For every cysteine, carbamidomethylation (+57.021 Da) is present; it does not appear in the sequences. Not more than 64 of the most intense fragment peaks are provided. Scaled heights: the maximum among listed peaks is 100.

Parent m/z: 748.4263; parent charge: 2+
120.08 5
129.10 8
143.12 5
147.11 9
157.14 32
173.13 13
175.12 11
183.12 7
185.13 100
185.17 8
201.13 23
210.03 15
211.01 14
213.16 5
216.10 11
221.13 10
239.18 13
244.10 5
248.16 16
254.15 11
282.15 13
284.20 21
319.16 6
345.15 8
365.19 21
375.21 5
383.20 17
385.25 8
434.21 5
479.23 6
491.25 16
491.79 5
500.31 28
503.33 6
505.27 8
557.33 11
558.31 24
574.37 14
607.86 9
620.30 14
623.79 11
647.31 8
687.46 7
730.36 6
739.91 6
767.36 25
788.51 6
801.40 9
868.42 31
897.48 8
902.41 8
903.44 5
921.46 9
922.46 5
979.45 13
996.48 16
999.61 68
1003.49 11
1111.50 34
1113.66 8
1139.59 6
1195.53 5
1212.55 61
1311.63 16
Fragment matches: 175.12 -> y1+ | 254.15 -> a3+ | 282.15 -> b3+ | 365.19 -> b4-H2O+ | 383.20 -> b4+ | 385.25 -> int. IASI | 479.23 -> b5-H2O+ | 491.79 -> y9-NH3++ | 500.31 -> y9++ | 503.33 -> y4+ | 557.33 -> y10++ | 574.37 -> y5+ | 607.86 -> y11++ | 687.46 -> y6+ | 739.91 -> precursor-NH3++ | 788.51 -> y7+ | 999.61 -> y9+ | 1113.66 -> y10+
Matches:
- (pyro)-QAVTNPNTIASIKR [confident, 99%]
PTMs: cyclisation to pyroglutamate on the N-terminus | Theoretical neutral mass: 1494.8154 Da | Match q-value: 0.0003 | Observed mass: 1494.838 Da | Order taken from the database: Q1-V3, P6-N7, S11-K13

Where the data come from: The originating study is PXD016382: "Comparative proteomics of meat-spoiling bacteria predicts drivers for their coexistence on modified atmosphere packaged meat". Recorded for this sample: material: bacterial cells; medium: meat simulation medium; time: exponential growth phase. Proteins were proteolysed with trypsin. Fragment spectra were generated by HCD and measured on Q Exactive HF-X.